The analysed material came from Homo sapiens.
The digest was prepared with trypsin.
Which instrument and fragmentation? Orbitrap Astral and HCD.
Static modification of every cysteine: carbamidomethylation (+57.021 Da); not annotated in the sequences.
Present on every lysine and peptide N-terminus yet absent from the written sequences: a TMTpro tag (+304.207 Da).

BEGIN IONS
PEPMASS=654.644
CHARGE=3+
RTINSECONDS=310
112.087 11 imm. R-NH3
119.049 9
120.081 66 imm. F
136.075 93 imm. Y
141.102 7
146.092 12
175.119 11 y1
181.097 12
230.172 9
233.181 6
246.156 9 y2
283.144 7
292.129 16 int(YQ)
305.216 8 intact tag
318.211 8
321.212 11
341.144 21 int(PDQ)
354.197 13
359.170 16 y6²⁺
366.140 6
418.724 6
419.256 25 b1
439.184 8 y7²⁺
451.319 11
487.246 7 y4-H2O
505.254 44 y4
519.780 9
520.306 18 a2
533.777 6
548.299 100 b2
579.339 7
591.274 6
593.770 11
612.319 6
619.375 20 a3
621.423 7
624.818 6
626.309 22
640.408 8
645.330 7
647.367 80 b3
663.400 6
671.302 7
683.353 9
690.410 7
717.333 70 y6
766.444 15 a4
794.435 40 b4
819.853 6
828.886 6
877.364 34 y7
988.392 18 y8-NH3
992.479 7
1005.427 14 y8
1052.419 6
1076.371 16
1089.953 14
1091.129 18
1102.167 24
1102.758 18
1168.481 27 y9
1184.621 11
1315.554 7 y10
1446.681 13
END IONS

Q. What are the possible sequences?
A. NEVFYQCPDQMAR
Reliability: 99%

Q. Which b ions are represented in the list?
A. b1, b2, b3 and b4.

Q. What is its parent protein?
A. F-box only protein 3 (FBXO3, Q9UK99), residues 219 to 231.

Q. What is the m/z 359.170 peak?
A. m/z 359.170 = y6²⁺; the last 6 residues (PDQMAR), charge 2+.